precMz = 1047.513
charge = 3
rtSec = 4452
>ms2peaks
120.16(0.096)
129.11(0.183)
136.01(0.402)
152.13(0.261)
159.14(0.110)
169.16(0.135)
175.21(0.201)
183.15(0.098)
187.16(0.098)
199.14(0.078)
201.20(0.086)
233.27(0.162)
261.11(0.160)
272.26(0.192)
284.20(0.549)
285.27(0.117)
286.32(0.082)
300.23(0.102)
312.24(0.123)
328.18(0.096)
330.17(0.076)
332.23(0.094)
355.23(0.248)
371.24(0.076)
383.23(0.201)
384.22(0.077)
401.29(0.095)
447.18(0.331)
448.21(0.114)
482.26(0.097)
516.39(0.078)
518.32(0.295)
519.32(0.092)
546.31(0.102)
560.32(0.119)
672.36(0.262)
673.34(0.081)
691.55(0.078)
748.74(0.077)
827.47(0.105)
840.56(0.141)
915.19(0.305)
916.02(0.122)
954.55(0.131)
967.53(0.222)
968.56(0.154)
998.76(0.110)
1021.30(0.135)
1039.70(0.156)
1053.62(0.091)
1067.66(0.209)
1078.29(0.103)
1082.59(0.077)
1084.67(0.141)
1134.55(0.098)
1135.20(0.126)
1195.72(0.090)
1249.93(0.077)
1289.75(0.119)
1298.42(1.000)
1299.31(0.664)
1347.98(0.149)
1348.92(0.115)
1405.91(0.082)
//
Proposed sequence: YPADVPTEINPDRYQSLVDMFEQSVAR, fairly high
PTMs: none; Elemental formula: C138H210N36O46S; Bond coverage: 12 of 26; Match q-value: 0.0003; Observed mass: 3139.517 Da
Explained peaks:
175.21,y1
560.32,y5
967.53,y8
691.55,y12++
915.19,y15++
1078.29,y18++
1134.55,y19++
1249.93,y21++
1298.42,y22++
1347.98,y23++
261.11,b2
332.23,b3
447.18,b4
546.31,b5
328.18,y3-NH3
672.36,y6-NH3
233.27,a2
518.32,a5
1021.30,y17++ or b18-H2O++
120.16,immonium F
136.01,immonium Y
448.21,b4 iso1
673.34,y6-NH3 iso1
968.56,y8 iso1

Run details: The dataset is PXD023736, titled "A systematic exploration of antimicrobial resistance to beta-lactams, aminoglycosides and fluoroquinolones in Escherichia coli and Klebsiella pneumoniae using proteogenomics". The sample analysed here came from Escherichia coli. Recorded for this sample: material: cell pellet; medium: Mueller-Hinton II broth; time: overnight culture. Digestion enzyme: trypsin. Note that the data were acquired on Orbitrap Fusion Lumos with HCD fragmentation. Expect fragment mass errors of up to 0.5 m/z.